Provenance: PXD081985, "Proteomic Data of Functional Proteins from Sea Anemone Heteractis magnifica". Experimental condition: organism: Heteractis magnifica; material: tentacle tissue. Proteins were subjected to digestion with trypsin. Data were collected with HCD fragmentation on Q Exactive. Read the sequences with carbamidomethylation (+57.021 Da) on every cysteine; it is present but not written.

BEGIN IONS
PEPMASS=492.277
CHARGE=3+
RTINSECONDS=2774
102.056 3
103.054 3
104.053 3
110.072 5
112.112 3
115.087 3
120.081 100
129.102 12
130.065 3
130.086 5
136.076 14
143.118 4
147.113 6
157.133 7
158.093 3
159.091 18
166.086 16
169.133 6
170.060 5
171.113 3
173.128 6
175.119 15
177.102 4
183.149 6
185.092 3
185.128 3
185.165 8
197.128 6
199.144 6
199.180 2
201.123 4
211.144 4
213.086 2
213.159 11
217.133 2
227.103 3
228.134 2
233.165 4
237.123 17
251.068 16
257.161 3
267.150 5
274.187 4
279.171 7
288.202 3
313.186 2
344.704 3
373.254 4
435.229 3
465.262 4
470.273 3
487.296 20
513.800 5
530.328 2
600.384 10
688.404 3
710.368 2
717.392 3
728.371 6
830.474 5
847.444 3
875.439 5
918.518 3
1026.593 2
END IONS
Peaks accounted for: {"y1": 175.119, "y2": 274.187, "y3": 373.254, "y4": 487.296, "y5": 600.384, "y9": 918.518, "b3": 313.186, "b8": 728.371, "b9": 875.439, "y1-NH3": 158.093, "y2-NH3": 257.161, "y4-NH3": 470.273, "b8-H2O": 710.368, "a9": 847.444, "immonium F": 120.081}
Peptide: (+26.02)-KASPFGGGFINVVR
Conf.: 35%